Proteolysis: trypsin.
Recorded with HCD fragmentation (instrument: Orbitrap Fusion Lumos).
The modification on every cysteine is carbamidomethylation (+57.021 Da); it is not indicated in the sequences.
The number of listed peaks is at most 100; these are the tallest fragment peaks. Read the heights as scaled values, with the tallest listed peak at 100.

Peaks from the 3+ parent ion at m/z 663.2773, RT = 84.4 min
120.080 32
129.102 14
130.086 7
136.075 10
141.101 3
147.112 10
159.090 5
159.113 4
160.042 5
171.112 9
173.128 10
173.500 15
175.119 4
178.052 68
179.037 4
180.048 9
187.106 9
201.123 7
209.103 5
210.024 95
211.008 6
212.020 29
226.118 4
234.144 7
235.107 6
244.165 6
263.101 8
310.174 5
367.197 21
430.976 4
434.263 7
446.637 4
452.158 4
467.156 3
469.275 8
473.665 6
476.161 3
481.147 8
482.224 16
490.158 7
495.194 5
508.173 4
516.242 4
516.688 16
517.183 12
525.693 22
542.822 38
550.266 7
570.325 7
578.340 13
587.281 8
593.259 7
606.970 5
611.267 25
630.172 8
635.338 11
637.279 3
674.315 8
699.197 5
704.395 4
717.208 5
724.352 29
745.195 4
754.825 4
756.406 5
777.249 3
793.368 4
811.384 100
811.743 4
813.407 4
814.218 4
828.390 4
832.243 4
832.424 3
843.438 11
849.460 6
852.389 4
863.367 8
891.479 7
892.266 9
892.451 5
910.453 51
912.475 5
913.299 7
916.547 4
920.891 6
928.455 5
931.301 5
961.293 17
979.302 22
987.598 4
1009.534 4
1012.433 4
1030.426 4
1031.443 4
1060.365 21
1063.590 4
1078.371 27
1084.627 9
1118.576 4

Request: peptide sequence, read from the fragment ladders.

The precursor m/z of 663.2773 at charge 3+ translates to a neutral mass of 1986.810 Da.

y ions, from the C-terminus, starting at water plus a proton (19.018):
y1 147.112: +128.094 = K
y2 310.174: +163.062 = Y
y3 367.197: +57.023 = G
y4 482.224: +115.027 = tentatively D
y5 611.267: +129.043 = E
y6 724.352: +113.085 = L/I
y7 811.384: +87.032 = S
y8 910.453: +99.069 = V
y9 1009.534: +99.081 = V
MH+ minus the last y ion: 978.28 = a gap that this step does not resolve

For the b series, read from the N-terminus and start from a proton (1.007):
b2 263.101: +262.094 = a gap (could be D + F, or M + M, in either order)
b? 777.249: +514.148 = a gap that this step does not resolve
b? 892.266: +115.017 = D
b? 979.302: +87.036 = S
b? 1078.371: +99.069 = V

From these steps alone: [262.094 Da][514.148 Da]DSVVSLE[115.027 Da]GYK. L stands for leucine or isoleucine, which have the same mass.

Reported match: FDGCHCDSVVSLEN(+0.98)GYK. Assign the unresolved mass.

FD accounts for the 262.094 gap (calc. 262.095).
GC(+57.02)HC(+57.02) accounts for the 514.148 gap (calc. 514.142).
N(+0.98) accounts for the 115.027 gap (calc. 115.027).
Whole peptide: calculated 1986.809 Da, measured 1986.810.

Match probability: 99%
Fragment ions:
147.112,y1
310.174,y2
367.197,y3
482.224,y4
611.267,y5
724.352,y6
811.384,y7
910.453,y8
1009.534,y9
754.825,y13^2
863.367,y15^2
920.891,y16^2
263.101,b2
777.249,b6
892.266,b7
446.637,b7^2
979.302,b8
490.158,b8^2
1078.371,b9
129.102,y1-H2O
130.086,y1-NH3
593.259,y5-H2O
793.368,y7-H2O
892.451,y8-H2O
961.293,b8-H2O
481.147,b8-H2O^2
1060.365,b9-H2O
235.107,a2
159.113,int SV-CO
173.128,int SL-CO
187.106,int SV
201.123,int SL
120.080,imm. F
136.075,imm. Y